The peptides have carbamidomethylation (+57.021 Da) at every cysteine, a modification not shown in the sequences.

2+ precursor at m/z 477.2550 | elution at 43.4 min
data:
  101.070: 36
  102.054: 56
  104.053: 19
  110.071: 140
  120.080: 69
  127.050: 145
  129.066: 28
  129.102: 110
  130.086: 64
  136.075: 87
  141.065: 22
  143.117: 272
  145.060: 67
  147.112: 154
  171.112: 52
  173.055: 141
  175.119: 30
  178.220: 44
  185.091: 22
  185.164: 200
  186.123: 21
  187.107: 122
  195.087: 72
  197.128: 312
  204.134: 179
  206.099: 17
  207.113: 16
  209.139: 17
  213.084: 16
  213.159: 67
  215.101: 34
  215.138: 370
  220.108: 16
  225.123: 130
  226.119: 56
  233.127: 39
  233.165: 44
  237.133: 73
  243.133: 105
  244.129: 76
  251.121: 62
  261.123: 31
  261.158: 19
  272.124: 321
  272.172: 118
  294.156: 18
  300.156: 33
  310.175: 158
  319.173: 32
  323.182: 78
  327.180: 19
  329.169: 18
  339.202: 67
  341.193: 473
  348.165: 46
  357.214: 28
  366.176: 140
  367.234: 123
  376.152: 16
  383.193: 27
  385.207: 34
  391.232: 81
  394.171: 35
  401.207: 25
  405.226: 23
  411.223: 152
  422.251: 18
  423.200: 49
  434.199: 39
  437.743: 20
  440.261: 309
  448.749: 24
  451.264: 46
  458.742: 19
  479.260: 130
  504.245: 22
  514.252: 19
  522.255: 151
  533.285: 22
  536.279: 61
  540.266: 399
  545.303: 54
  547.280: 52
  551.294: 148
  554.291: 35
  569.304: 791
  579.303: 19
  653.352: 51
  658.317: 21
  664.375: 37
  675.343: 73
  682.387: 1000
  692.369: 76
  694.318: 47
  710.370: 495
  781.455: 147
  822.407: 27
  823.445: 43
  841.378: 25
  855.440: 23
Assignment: GDVIEVHGK 99%
Mods: none
Theoretical neutral mass: 952.4978 Da
Mass error: -2.5 ppm
Bond coverage: 8 of 8
Order not fixed by the main ion series: none
Marked peaks: 102.05 (imm E), 110.07 (imm H), 129.10 (y(1)-H2O), 130.09 (y(1)-NH3), 145.06 (a(2)), 147.11 (y(1)), 173.06 (b(2)), 185.16 (int. VI-CO), 186.12 (y(2)-H2O), 187.11 (y(2)-NH3), 195.09 (int. HG), 204.13 (y(2)), 209.14 (int. VH-CO), 213.16 (int. VI), 215.10 (int. DV), 215.14 (int. IE-CO), 225.12 (int. IE-H2O), 237.13 (int. VH), 243.13 (int. IE), 244.13 (a(3)), 272.12 (b(3)), 294.16 (int. VHG), 323.18 (y(3)-H2O), 341.19 (y(3)), 348.17 (int. EVH-H2O), 357.21 (a(4)), 366.18 (int. EVH), 385.21 (b(4)), 391.23 (y(7)++), 422.25 (y(4)-H2O), 423.20 (int. EVHG), 440.26 (y(4)), 448.75 (y(8)++), 479.26 (int. IEVH), 514.25 (b(5)), 551.29 (y(5)-H2O), 569.30 (y(5)), 664.38 (y(6)-H2O), 682.39 (y(6)), 781.46 (y(7))

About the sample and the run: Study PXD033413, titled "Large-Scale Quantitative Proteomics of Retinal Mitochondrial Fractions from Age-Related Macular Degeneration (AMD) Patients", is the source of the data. Taxonomy: Homo sapiens. Conditions of this sample: material: retinal pigment epithelium, organelle-enriched fraction; clinical group: early AMD (Minnesota Grading System stage 2). Peptides were produced with trypsin as the protease. Spectrometer: Orbitrap Fusion Lumos.